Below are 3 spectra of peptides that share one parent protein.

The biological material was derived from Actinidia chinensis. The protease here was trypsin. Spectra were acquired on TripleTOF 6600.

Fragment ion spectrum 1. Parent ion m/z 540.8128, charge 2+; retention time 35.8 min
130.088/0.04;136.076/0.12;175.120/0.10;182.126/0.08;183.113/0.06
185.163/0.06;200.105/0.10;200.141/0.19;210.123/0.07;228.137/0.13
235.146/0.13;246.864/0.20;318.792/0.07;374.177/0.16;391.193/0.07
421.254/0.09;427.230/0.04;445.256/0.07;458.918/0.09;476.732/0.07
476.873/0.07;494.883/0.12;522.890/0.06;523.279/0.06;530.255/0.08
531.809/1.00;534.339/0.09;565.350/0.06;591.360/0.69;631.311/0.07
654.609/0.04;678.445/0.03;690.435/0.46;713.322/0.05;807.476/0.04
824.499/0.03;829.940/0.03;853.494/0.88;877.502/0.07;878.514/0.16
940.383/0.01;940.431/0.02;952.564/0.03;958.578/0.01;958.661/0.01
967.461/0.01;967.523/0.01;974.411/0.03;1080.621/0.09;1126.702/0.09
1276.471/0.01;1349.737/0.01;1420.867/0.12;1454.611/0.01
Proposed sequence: QVYVGLFVR (99%)
Explained peaks:
175.12	y1
421.25	y3
534.34	y4
591.36	y5
690.44	y6
853.49	y7
952.56	y8
228.14	b2
391.19	b3
210.12	b2-H2O
374.18	b3-NH3
530.26	b5-NH3
200.14	a2
531.81	precursor-H2O 2+
1080.62	precursor
136.08	immonium Y

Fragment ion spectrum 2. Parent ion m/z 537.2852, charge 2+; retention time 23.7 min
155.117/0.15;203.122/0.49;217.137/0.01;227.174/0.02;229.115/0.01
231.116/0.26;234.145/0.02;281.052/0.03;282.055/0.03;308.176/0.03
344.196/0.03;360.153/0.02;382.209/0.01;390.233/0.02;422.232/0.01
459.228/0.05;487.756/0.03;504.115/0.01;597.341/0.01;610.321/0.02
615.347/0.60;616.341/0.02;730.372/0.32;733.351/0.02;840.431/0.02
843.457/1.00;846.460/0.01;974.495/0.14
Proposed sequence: VMLDPQGVSK (99%)
Explained peaks:
234.15	y2
390.23	y4
615.35	y6
308.18	y6 2+
730.37	y7
843.46	y8
422.23	y8 2+
974.50	y9
487.76	y9 2+
231.12	b2
344.20	b3
459.23	b4
840.43	b8
597.34	y6-H2O
203.12	a2
382.21	internal PQGV

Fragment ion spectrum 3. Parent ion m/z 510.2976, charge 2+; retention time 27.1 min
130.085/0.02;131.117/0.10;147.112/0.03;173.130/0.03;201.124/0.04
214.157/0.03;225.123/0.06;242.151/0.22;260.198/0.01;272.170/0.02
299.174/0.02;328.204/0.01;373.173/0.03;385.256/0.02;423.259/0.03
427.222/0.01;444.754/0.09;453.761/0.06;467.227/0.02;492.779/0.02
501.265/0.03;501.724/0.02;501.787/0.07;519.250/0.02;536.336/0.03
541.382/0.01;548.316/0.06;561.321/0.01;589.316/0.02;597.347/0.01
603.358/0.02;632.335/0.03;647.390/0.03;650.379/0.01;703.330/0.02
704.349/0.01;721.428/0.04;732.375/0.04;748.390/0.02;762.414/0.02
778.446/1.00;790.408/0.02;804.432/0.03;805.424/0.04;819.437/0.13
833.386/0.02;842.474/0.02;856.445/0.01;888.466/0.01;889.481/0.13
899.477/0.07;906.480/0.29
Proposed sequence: LQGANLYLK (99%)
Explained peaks:
147.11	y1
260.20	y2
423.26	y3
536.34	y4
650.38	y5
721.43	y6
778.45	y7
453.76	y8 2+
242.15	b2
299.17	b3
130.09	y1-NH3
889.48	y8-NH3
225.12	b2-NH3
467.23	b5-NH3
856.45	b8-NH3
214.16	a2
501.79	precursor-NH3 2+

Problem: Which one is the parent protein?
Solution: Polyadenylate-binding protein like (CEY00_Acc04954, A0A2R6RNT6).

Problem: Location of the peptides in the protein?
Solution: QVYVGLFVR (186-194), LQGANLYLK (309-317), VMLDPQGVSK (343-352).

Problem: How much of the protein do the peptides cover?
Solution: That is 28 of 1013 residues, so 3%.